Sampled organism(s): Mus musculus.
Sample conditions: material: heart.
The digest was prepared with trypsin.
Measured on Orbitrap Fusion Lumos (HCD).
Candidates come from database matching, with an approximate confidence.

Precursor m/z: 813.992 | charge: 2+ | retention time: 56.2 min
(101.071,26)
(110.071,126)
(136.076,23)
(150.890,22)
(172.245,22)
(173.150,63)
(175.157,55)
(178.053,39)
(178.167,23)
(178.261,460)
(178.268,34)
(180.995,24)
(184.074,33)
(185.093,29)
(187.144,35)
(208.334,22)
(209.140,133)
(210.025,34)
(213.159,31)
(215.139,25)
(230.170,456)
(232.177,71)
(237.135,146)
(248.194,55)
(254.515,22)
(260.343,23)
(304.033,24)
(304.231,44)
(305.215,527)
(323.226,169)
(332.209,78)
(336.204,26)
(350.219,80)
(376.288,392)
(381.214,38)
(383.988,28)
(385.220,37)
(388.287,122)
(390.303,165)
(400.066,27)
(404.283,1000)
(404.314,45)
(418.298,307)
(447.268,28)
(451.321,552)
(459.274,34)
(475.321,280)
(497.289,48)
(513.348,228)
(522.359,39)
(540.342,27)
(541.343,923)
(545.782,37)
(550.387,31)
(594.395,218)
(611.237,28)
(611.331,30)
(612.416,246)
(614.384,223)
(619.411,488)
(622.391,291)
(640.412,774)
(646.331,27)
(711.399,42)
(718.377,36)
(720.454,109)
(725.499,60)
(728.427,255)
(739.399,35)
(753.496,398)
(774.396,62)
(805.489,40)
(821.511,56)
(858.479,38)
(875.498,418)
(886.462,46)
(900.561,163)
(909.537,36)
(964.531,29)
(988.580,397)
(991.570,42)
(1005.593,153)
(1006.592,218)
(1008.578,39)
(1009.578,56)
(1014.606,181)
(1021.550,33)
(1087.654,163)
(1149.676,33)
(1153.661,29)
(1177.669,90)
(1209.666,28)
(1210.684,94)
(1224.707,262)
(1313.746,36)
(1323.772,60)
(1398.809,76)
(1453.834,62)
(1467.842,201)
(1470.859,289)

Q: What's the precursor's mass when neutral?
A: Neutral mass: 1625.969 Da; formula: (m/z − 1.00728) × 2.

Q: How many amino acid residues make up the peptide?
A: A total of 10 residues.

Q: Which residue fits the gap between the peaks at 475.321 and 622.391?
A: A difference of 147.070 is observed; it matches phenylalanine (F), residue mass 147.068.

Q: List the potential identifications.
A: (tmtpro)-IGFPSTTPAK(tmtpro)
P(correct): 99%
Alternative assignments: nothing close

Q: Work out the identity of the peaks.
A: cleaved tag (305.215), a1 (390.303), b1 (418.298), y1 (451.321), b2 (475.321), y2 (522.359), a3 (594.395), y3 (619.411), b3 (622.391), y4 (720.454), y5 (821.511), y7 (1005.593), b7 (1008.578)
Probably co-isolated: (tmtpro)-VHVIFNYK(tmtpro)/2 at m/z 814.49, with b2 (541.343), y2 (614.384), b3 (640.412), y3 (728.427), b4 (753.496), y4 (875.498), b5 (900.561), y5 (988.580), b6 (1014.606), y6 (1087.654), b7 (1177.669), y7 (1224.707)